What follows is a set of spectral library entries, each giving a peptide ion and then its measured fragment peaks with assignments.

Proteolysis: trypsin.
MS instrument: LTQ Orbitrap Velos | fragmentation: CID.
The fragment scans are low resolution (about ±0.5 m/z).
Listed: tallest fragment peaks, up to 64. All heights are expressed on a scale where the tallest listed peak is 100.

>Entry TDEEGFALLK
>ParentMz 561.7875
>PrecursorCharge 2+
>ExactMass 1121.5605
         M/Z          int          ion
--------------------------------------
       906.5          100           y8
       648.4           87           y6
       777.5           56           y7
       552.9           46 precursor-H2O++
       907.5           38       y8 13C
       444.4           30           y4
       217.0           27           b2
       649.5           24       y6 13C
       475.2           21           b4
       346.1           17           b3
       778.5           16       y7 13C
       591.3           13           y5
       260.2           12           y2
       457.2           10       b4-H2O
       976.5           10           b9
       373.4            9           y3
       445.3            9       y4 13C
       543.7            8
       958.5            8       b9-H2O
       863.4            8           b8
       845.3            7       b8-H2O
      1021.6            7           y9
       679.4            7           b6
       453.8            6         y8++
       888.5            6       y8-H2O
       511.4            6         y9++
       661.3            6       b6-H2O
       750.2            5           b7
       189.1            5           a2
       429.1            5
       532.3            5           b5
       439.2            5
       328.2            5       b3-H2O
       259.1            4
      1022.5            4       y9 13C
       516.3            4
       732.4            4       b7-H2O
       514.3            4       b5-H2O
       171.1            4
       531.0            4
       241.1            4
       977.6            3       b9 13C
       447.2            3           a4
       629.4            3
       476.2            3       b4 13C
       674.4            3
       874.6            3
       889.5            3
       864.5            3       b8 13C
       245.1            3
       959.5            3   b9-H2O 13C
       592.3            3       y5 13C
       675.4            2
       374.3            2       y3 13C
       417.2            2
       544.3            2
       535.2            2
       875.6            2
       742.5            2
       717.7            2
       759.5            2       y7-H2O
       411.1            2
       714.3            2
       665.5            2
Probability: 0.99

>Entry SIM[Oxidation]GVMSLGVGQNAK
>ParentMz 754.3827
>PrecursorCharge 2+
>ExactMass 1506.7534
         M/Z          int          ion
--------------------------------------
       609.9          100
       653.4           52
      1004.5           40          y10
       673.4           39           y7
       736.2           39
       644.6           28
       517.3           27           y5
       745.0           26
       937.6           23
       873.5           23           y9
       654.4           23
       737.0           22
      1218.7           21
       808.5           20
       681.5           19
       809.5           19
       645.4           18
       722.5           15
       672.8           13
      1049.6           13
       936.5           12
       817.4           12       b8-H2O
      1219.7           12
       786.5           12           y8
       646.5           11
       616.3           10           y6
      1050.6           10
       818.4           10
       731.7            9
       973.3            9
       991.6            9          b10
      1160.6            9          y12
       686.3            9
       476.3            9           a5
       475.3            9
       732.6            9
       727.6            9
      1066.6            8
       680.5            8
       704.2            8
       553.3            8
       473.4            8
       874.5            8
       938.6            8
       682.4            8
       721.7            8
       705.4            8
      1051.7            7
       723.4            7
       552.4            7        y11++
       486.2            7       b5-H2O
       661.6            7
       635.1            7
       742.2            7
       611.0            7
       892.5            7           b9
       807.4            7           a8
       713.6            7
       689.3            7
       694.5            7
       647.4            7
       640.5            6
       852.5            6
       726.6            6
Probability: 0.99

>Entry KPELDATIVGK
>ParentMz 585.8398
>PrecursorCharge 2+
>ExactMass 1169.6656
         M/Z          int          ion
--------------------------------------
       577.0          100 precursor-H2O++
       576.1           44
       521.9           32        y10++
       557.3           30
      1042.5           24          y10
       567.5           23
       568.3           21
       945.4           16           y9
       558.4           14
      1043.5           14      y10 13C
       967.5           13           b9
       527.9           11
       577.8           10
       816.4           10           y8
       868.4            9           b8
       471.0            8
       469.9            8
       829.4            7
       968.4            6       b9 13C
       303.1            6           y3
       204.0            6           y2
       703.4            5           y7
       830.4            5
       869.4            5       b8 13C
       341.2            5
       737.0            5
       455.2            5
       941.4            5
       559.4            5
       740.3            5
       817.5            5       y8 13C
       226.1            4           b2
       956.4            4
       540.2            4
      1024.5            4
       946.5            4       y9 13C
       755.4            4           b7
       700.4            4
       573.4            4
       496.2            4
       528.9            4
       569.3            4
       553.4            3
       563.5            3
       340.1            3
       623.3            3
       512.4            3
       950.5            3       b9-NH3
       811.4            3
       227.1            3
       850.4            3       b8-H2O
       494.0            3
       927.5            3       y9-H2O
       209.0            3       b2-NH3
       716.3            3
       566.4            3
       326.2            3
       609.3            3
       532.2            3
       552.4            3
       541.3            3
       545.5            3
       554.4            3
       772.5            3
Probability: 0.99